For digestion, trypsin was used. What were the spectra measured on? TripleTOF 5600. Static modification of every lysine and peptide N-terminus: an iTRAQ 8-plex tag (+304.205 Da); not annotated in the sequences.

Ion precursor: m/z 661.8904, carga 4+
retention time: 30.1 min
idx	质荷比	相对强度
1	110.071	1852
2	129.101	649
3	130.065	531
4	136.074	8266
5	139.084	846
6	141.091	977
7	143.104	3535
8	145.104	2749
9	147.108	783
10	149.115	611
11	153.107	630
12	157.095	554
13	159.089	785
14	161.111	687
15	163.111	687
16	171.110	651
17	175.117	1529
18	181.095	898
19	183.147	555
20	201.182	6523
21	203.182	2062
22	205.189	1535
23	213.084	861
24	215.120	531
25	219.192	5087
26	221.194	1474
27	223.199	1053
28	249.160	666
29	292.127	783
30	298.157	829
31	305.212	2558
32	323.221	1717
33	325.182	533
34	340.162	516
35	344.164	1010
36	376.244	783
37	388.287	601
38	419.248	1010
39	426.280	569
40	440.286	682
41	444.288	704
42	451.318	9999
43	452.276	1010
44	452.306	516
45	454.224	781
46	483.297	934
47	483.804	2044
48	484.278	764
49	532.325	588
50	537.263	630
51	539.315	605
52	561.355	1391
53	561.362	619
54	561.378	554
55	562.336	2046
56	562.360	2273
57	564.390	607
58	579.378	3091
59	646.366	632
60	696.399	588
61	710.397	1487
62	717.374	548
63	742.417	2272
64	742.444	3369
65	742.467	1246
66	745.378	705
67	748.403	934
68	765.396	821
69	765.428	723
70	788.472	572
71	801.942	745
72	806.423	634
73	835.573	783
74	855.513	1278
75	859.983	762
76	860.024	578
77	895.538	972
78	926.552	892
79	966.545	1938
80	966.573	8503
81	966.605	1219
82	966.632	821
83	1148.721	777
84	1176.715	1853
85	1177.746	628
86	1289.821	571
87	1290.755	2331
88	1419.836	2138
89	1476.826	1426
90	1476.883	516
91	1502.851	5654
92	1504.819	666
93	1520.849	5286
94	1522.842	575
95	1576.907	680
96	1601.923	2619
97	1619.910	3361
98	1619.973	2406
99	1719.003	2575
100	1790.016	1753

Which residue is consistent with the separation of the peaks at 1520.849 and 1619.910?
Measured gap 99.061 versus residue mass 99.068: a match to valine (V).

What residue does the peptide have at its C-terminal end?
Lysine, symbol K.

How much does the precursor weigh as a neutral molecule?
Applying (m/z − 1.00728) × 4 yields 2643.532 Da.

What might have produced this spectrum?
NKDPLNETVVALYQK (confidence 99%)

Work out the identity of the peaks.
imm Y at 136.074; int. VA at 171.110; int. DP at 213.084; int. YQ at 292.127; intact tag at 305.212; b1 at 419.248; b2++ at 426.280; y1 at 451.318; int. PLNE at 454.224; b3++ at 483.804; b4++ at 532.325; y2-H2O at 561.362; y2-NH3 at 562.360; y2 at 579.378; b7++ at 710.397; y3 at 742.444; b9-NH3++ at 801.942; y4 at 855.513; b10++ at 859.983; y5 at 926.552; b3 at 966.573; a5 at 1148.721; b5 at 1176.715; b6 at 1290.755; b8-H2O at 1502.851; b8 at 1520.849; b9-H2O at 1601.923; b9 at 1619.910; b10 at 1719.003; b11 at 1790.016

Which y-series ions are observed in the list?
y1, y2, y3, y4 and y5.

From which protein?
Myosin-7 (MYH7, A0ABI7YM36), residues 597 to 611 (shared; other genes: 1).

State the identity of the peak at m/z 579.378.
Peak m/z 579.378 -> y2: the last 2 residues (QK), charge 1+.

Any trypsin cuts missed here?
Missed after K2; count 1.